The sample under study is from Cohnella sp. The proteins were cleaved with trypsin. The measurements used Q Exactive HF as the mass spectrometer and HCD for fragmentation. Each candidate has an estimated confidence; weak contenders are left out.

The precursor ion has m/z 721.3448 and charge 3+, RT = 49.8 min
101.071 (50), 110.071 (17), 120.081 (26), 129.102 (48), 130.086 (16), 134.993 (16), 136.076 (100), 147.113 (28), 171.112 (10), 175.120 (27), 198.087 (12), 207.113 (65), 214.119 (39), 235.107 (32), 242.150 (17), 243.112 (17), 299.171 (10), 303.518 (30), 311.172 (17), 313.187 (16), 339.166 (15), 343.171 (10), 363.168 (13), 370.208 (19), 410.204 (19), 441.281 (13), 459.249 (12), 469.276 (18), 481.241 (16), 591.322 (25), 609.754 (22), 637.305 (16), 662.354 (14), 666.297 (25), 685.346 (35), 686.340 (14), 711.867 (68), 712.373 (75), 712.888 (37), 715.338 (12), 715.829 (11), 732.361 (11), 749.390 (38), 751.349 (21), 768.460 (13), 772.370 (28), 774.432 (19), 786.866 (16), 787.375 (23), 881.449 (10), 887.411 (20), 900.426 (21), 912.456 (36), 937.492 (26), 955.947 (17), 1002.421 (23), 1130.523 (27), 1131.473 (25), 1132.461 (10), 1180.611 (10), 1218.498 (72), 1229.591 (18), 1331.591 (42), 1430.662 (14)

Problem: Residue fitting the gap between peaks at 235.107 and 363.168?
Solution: The spacing comes out at 128.061. That corresponds to glutamine (Q), residue mass 128.059.

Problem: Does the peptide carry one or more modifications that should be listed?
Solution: The answer is no.

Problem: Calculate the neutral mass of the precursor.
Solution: Evaluating 3 × (m/z − 1.00728) gives 2161.013 Da.

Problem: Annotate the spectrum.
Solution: 175.120 (y1 +R) | 459.249 (y3 +FH) | 685.346 (y5 +PE) | 343.171 (y5^2+) | 772.370 (y6 +S) | 887.411 (y7 +D) | 1002.421 (y8 +D) | 1131.473 (y9 +E) | 1218.498 (y10 +S) | 609.754 (y10^2+) | 1331.591 (y11 +I) | 666.297 (y11^2+) | 1430.662 (y12 +V) | 715.829 (y12^2+) | 751.349 (y13^2+ +A) | 786.866 (y14^2+ +A) | 900.426 (y17^2+ +GGI) | 235.107 (b2 +YA) | 363.168 (b3 +Q) | 732.361 (b8) | 955.947 (y18-17^2+) | 207.113 (a2) | 715.338 (precursor-18^3+) | 171.112 (int GI) | 242.150 (int GIA) | 299.171 (int GGIA) | 313.187 (int GIAA) | 101.071 (Q immonium) | 110.071 (H immonium) | 120.081 (F immonium) | 136.076 (Y immonium)

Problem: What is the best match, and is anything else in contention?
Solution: YAQGGIAAVISEDDSPEFHR, 0.99

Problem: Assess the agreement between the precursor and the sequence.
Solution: theoretical_mz=721.3431; error=+2.3 ppm.

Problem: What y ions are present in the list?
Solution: y1, y3, y5, y6, y7, y8, y9, y10, y11, y12, y13, y14 and y17.

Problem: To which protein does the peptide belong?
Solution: L-aspartate oxidase (nadB, A0ABT6TTW5, Cohnella hashimotonis), residues 58 to 77.

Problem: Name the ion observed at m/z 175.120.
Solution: Ion: y1. m/z: 175.120. Corresponds to the last residue (R), charge 1+.